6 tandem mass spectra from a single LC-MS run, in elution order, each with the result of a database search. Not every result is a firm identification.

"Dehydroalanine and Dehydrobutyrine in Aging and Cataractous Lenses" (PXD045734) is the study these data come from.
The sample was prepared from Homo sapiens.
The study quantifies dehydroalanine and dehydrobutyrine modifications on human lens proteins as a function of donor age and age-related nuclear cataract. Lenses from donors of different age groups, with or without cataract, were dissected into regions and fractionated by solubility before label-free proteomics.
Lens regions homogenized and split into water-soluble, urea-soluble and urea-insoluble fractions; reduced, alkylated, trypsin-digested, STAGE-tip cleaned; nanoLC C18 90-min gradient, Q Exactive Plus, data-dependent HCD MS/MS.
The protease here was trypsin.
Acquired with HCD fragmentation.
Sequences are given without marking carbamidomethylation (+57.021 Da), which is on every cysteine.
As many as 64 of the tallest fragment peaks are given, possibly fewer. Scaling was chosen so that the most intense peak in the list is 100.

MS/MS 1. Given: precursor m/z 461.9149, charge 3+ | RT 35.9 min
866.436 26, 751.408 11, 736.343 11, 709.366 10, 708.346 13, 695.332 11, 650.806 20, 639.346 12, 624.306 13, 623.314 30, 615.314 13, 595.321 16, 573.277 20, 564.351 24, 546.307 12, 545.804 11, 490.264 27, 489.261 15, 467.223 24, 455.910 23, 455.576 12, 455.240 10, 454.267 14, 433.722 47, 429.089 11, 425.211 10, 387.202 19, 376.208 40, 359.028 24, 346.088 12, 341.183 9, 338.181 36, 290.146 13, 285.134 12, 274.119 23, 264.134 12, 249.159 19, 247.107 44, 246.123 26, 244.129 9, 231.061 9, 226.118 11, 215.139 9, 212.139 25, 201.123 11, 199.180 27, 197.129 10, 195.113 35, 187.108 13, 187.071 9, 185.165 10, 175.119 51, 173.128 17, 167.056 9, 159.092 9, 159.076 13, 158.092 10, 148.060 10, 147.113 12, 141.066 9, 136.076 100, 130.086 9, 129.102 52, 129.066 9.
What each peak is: 175.119 -> y1, 338.181 -> y2, 467.223 -> y3, 595.321 -> y4, 751.408 -> y5, 376.208 -> y5 2+, 866.436 -> y6, 433.722 -> y6 2+, 490.264 -> y7 2+, 158.092 -> y1-NH3, 425.211 -> y6-NH3 2+, 274.119 -> b2-H2O, 387.202 -> b3-H2O, 615.314 -> b5-H2O, 264.134 -> a2, 455.910 -> prec-H2O 3+, 136.076 -> immonium Y
Match: QYLLDK(fo)KEYR - about even, 60% / QYLLDKK(fo)EYR - less likely, 30%

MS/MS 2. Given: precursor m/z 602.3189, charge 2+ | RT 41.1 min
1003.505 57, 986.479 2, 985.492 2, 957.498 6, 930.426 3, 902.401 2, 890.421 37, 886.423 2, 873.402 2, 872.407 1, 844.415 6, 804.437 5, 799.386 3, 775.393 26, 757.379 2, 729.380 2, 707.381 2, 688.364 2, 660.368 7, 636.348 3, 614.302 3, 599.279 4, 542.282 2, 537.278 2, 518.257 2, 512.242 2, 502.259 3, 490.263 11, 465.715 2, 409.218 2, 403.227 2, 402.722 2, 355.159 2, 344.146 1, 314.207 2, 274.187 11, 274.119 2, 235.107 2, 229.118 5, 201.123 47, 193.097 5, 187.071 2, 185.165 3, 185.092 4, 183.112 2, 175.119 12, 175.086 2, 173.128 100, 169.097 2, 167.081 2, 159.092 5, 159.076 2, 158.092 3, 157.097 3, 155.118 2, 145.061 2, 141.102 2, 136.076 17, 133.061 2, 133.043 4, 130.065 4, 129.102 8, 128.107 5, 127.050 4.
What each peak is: 175.119 -> y1, 274.187 -> y2, 403.227 -> y3, 490.263 -> y4, 660.368 -> y6, 775.393 -> y7, 890.421 -> y8, 1003.505 -> y9, 502.259 -> y9 2+, 201.123 -> b2, 314.207 -> b3, 158.092 -> y1-NH3, 757.379 -> y7-H2O, 872.407 -> y8-H2O, 873.402 -> y8-NH3, 985.492 -> y9-H2O, 986.479 -> y9-NH3, 183.112 -> b2-H2O, 173.128 -> a2, 229.118 -> int. LD, 344.146 -> int. LDS(fo)
Match: TVLDS(fo)GISEVR - more likely than not, 80% / TVLDSGIS(fo)EVR - less likely, 5%

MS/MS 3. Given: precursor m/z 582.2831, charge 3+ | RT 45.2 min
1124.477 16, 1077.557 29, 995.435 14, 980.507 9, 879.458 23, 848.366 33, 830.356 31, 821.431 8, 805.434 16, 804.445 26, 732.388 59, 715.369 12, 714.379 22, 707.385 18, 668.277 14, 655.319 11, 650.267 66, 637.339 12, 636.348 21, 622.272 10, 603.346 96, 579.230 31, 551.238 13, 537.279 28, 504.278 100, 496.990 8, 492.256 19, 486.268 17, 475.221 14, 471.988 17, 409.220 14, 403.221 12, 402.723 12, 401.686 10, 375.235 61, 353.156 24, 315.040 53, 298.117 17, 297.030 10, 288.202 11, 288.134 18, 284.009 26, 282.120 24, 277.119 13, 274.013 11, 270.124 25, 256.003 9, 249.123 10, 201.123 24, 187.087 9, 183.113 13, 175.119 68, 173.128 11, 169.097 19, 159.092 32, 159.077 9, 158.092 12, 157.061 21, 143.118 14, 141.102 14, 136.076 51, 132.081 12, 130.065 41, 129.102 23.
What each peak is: 175.119 -> y1, 288.202 -> y2, 375.235 -> y3, 504.278 -> y4, 603.346 -> y5, 732.388 -> y6, 879.458 -> y7, 980.507 -> y8, 1077.557 -> y9, 668.277 -> b6, 158.092 -> y1-NH3, 486.268 -> y4-H2O, 714.379 -> y6-H2O, 298.117 -> b2-H2O, 579.230 -> b5-H2O, 650.267 -> b6-H2O, 848.366 -> b8-H2O, 995.435 -> b9-H2O, 1124.477 -> b10-H2O, 288.134 -> a2, 141.102 -> int. AP-CO, 169.097 -> int. AP, 173.128 -> int. SI-CO, 183.113 -> int. SI-H2O, 201.123 -> int. SI, 249.123 -> int. TF, 277.119 -> int. FQ(deam), 282.120 -> int. GSH, 353.156 -> int. GSHA, 475.221 -> int. PTFQ(deam), 159.092 -> immonium W
Match: EWGSHAPTFQ(deam)VQ(deam)SIR - almost certain, 99%
Mods: deamidation on Q10 and deamidation on Q12; Formula: C78H113N21O25

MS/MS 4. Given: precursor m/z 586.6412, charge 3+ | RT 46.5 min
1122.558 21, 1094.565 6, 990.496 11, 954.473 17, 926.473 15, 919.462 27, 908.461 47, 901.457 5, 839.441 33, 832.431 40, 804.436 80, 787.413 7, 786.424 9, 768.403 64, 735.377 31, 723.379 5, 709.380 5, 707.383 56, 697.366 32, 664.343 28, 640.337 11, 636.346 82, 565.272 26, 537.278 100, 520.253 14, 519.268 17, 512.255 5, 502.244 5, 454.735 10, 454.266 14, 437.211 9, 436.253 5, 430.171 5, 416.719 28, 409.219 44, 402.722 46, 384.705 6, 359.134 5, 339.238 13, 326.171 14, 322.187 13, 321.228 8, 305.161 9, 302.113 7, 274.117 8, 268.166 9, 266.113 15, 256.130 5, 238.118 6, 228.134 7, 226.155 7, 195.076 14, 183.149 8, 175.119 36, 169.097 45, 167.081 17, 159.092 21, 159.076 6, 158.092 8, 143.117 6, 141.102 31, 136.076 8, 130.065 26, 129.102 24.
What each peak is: 175.119 -> y1, 322.187 -> y2, 409.219 -> y3, 537.278 -> y4, 636.346 -> y5, 707.383 -> y6, 804.436 -> y7, 402.722 -> y7 2+, 919.462 -> y8, 990.496 -> y9, 226.155 -> b2, 339.238 -> b3, 454.266 -> b4, 697.366 -> b6, 768.403 -> b7, 384.705 -> b7 2+, 839.441 -> b8, 954.473 -> b9, 1122.558 -> b11, 158.092 -> y1-NH3, 305.161 -> y2-NH3, 519.268 -> y4-H2O, 520.253 -> y4-NH3, 786.424 -> y7-H2O, 787.413 -> y7-NH3, 901.457 -> y8-H2O, 321.228 -> b3-H2O, 436.253 -> b4-H2O, 926.473 -> a9, 1094.565 -> a11, 141.102 -> int. PA-CO, 169.097 -> int. PA, 228.134 -> int. VQ, 268.166 -> int. PAV, 274.117 -> int. DW-CO, 302.113 -> int. DW, 326.171 -> int. PID, 359.134 -> int. DWG, 430.171 -> int. DWGA, 159.092 -> immonium W
Match: KPIDWGAAS(fo)PAVQSFR - highly likely, 90%
Mods: formylation on S9; Formula: C80H120N22O23

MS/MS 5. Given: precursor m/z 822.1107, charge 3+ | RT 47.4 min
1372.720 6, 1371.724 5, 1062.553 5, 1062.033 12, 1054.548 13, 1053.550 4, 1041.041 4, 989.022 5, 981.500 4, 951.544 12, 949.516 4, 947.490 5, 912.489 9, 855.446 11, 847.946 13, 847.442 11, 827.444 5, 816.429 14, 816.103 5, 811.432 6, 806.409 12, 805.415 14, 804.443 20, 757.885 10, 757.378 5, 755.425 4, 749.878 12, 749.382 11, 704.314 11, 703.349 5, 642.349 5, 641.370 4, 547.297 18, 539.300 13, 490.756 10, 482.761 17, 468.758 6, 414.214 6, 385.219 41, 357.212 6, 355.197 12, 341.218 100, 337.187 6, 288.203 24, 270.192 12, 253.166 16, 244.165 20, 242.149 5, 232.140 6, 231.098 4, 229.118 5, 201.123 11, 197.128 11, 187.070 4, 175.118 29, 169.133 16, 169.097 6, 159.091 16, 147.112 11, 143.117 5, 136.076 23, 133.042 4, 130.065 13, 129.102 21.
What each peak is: 147.112 -> y1, 244.165 -> y2, 341.218 -> y3, 642.349 -> y6, 755.425 -> y7, 951.544 -> y9, 1371.724 -> y13, 811.432 -> y15 2+, 270.192 -> b2, 385.219 -> b3, 641.370 -> b5, 490.756 -> b7 2+, 547.297 -> b8 2+, 757.378 -> b12 2+, 855.446 -> b14 2+, 947.490 -> b16 2+, 1062.553 -> b18 2+, 129.102 -> y1-H2O, 253.166 -> b2-NH3, 989.022 -> b17-H2O 2+, 1053.550 -> b18-H2O 2+, 816.103 -> prec-H2O 3+, 816.429 -> prec-NH3 3+, 169.133 -> int. PV-CO, 187.070 -> int. EG, 197.128 -> int. PV, 231.098 -> int. TE, 159.091 -> immonium W, 1372.720 -> y13 iso1
Match: LRDKQW(ox)HLEGSFPVLATEPPK - about even, 40% / LRDKQWH(ox)LEGSFPVLATEPPK - less likely, 30%

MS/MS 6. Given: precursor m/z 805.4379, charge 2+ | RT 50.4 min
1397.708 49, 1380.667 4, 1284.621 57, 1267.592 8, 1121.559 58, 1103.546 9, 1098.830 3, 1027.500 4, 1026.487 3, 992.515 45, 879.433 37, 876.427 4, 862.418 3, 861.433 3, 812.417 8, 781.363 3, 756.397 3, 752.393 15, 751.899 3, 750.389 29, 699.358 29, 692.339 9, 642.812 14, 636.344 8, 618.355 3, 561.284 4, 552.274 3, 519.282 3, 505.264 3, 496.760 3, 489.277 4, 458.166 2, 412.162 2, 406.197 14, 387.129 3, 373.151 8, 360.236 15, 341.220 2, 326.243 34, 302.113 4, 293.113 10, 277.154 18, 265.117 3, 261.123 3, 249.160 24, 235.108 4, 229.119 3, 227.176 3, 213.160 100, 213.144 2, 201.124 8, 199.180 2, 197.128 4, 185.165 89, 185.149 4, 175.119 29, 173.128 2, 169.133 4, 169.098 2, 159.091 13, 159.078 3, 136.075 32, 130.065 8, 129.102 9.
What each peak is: 175.119 -> y1, 360.236 -> y3, 489.277 -> y4, 636.344 -> y5, 750.389 -> y6, 879.433 -> y7, 992.515 -> y8, 496.760 -> y8 2+, 1121.559 -> y9, 561.284 -> y9 2+, 1284.621 -> y10, 642.812 -> y10 2+, 1397.708 -> y11, 699.358 -> y11 2+, 213.160 -> b2, 326.243 -> b3, 618.355 -> b5, 861.433 -> y7-H2O, 1103.546 -> y9-H2O, 552.274 -> y9-H2O 2+, 1267.592 -> y10-NH3, 1380.667 -> y11-NH3, 185.165 -> a2, 199.180 -> int. IL-CO, 227.176 -> int. IL, 249.160 -> int. LY-CO, 265.117 -> int. YE-CO, 277.154 -> int. LY, 293.113 -> int. YE, 406.197 -> int. LYE, 519.282 -> int. ILYE, 136.075 -> immonium Y
Match: VILYELENFQ(deam)GKR - almost certain, 99%
Mods: deamidation on Q10; Formula: C74H116N18O22